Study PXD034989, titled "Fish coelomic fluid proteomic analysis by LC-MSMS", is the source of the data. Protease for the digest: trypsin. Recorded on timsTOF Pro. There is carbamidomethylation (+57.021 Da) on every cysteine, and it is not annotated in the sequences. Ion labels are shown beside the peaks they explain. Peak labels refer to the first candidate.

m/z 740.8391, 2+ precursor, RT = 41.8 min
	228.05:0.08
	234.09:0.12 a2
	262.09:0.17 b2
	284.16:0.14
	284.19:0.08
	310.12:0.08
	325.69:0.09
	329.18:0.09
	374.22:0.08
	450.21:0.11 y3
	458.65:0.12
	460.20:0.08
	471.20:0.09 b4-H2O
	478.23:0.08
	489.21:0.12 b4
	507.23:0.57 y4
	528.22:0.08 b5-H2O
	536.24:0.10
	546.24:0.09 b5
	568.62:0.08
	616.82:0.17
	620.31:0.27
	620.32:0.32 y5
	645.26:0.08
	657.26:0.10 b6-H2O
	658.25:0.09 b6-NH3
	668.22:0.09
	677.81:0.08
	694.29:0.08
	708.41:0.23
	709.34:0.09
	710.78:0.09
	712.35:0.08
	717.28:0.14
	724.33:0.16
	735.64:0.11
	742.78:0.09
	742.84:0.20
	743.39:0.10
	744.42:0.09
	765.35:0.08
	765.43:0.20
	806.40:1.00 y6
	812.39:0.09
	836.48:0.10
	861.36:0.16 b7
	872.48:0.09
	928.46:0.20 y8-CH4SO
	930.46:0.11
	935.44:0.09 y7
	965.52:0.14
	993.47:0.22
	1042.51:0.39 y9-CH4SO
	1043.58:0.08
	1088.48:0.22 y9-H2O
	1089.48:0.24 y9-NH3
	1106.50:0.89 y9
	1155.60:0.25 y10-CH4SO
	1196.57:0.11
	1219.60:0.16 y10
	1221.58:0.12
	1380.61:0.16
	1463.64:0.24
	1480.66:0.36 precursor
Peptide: TCINGEWIGQM[+15.9949]R
P(correct): 0.99
Share of listed intensity explained: 54%
Protein match: Complement factor H (A0A8C9YDB2)
Residues: 811-822
Order not fixed by the main ion series: T1-C2, Q10-R12